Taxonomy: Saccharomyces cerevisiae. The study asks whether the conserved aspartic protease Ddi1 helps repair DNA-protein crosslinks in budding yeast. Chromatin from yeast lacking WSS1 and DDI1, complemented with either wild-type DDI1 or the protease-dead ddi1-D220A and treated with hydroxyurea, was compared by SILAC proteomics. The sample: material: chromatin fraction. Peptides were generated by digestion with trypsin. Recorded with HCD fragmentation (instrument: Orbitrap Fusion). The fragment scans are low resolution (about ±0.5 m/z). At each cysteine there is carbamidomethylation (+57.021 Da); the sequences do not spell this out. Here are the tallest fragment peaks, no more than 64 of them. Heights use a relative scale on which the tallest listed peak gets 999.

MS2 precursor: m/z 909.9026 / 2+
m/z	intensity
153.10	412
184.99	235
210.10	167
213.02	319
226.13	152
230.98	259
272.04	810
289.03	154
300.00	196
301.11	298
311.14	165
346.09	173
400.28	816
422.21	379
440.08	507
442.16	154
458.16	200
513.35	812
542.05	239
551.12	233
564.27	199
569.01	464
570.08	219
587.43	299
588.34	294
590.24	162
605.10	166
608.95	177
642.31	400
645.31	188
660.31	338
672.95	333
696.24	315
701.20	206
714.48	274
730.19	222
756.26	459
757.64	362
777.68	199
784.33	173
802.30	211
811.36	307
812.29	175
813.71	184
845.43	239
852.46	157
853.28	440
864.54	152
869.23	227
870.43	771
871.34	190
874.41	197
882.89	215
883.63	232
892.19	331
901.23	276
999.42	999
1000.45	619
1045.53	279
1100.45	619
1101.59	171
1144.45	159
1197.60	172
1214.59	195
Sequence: ETGSTENTENNELQSR[+10.0083], confident
Mods: a heavy SILAC label on R16
Theoretical neutral mass: 1817.7903 Da
Share of listed intensity explained: 45%
Species: Saccharomyces cerevisiae
Precursor neutral mass: 1817.791 Da
Ion assignments: 999.42 [y8]; 400.28 [y3]; 513.35 [y4]; 272.04 [y2]; 870.43 [y7]; 1000.45 [y8 13C]; 1100.45 [y9]; 756.26 [y6]; 642.31 [y5]; 213.02 [b2-H2O]; 230.98 [b2]; 845.43 [y15++]; 184.99 [y1]; 802.30 [b8-H2O]; 701.20 [b7-H2O]; 458.16 [b5-H2O]; 1214.59 [y10]; 871.34 [y7 13C]; 1101.59 [y9 13C]; 605.10 [b6]; 852.46 [y7-H2O]